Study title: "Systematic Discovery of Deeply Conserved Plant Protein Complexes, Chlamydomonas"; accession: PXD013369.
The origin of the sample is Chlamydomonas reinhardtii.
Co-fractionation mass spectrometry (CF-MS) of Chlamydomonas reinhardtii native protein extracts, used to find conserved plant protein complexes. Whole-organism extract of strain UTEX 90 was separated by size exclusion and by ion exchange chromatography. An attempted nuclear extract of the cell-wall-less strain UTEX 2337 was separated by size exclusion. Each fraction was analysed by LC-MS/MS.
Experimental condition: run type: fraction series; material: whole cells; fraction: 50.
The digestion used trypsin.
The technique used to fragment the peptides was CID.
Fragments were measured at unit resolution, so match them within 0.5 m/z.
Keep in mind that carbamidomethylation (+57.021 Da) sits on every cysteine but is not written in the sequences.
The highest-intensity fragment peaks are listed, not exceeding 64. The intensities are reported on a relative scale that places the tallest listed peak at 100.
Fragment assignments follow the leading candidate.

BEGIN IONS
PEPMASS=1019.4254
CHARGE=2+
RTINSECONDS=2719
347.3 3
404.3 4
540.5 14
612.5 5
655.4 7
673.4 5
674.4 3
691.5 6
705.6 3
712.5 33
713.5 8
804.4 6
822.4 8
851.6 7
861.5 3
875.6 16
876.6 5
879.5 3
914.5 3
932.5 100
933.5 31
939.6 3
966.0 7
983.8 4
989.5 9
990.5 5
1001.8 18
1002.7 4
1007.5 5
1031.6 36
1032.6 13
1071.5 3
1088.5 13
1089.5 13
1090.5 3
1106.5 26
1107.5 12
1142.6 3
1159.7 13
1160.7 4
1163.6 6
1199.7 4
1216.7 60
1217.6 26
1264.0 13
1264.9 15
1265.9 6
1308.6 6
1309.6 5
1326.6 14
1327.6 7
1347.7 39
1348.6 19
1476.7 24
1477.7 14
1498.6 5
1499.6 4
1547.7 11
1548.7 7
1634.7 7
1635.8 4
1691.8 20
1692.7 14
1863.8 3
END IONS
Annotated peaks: y4 540.5 | y5 655.4 | y6 712.5 | y7 875.6 | y8 932.5 | y9 1031.6 | y10 1159.7 | y11 1216.7 | y12 1347.7 | y13 1476.7 | y14 1547.7 | y15 1634.7 | y16 1691.8 | y17++ 939.6 | b2 347.3 | b3 404.3 | b6 691.5 | b7 822.4 | b8 879.5 | b9 1007.5 | b10 1106.5 | b11 1163.6 | b12 1326.6 | b14 1498.6 | b17 1863.8 | y8-H2O 914.5 | y10-NH3 1142.6 | y11-NH3 1199.7 | b6-H2O 673.4 | b7-H2O 804.4 | b8-H2O 861.5 | b9-H2O 989.5 | b10-H2O 1088.5 | b10-NH3 1089.5 | b12-H2O 1308.6 | y6 13C 713.5 | y7 13C 876.6 | y8 13C 933.5 | y9 13C 1032.6 | b10-NH3 13C 1090.5 | b10 13C 1107.5 | y10 13C 1160.7 | y11 13C 1217.6 | b12 13C 1327.6 | y12 13C 1348.6 | y13 13C 1477.7 | b14 13C 1499.6 | y14 13C 1548.7 | y15 13C 1635.8 | y16 13C 1692.7
Likeliest peptide: CWGSAEMGQVGYGDTTYR
Assignment confidence: 99%
Modifications: only the fixed ones; Molecular formula: C86H124N24O30S2; Precursor mass error: +0.3 ppm; Matched intensity: 88%; Cleavages seen: 15 of 17; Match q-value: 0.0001; From protein: Regulator of chromosome condensation (CHLRE_08g370900v5, A0A2K3DH76); Position in protein: 379-396; Neutral mass: 2036.836 Da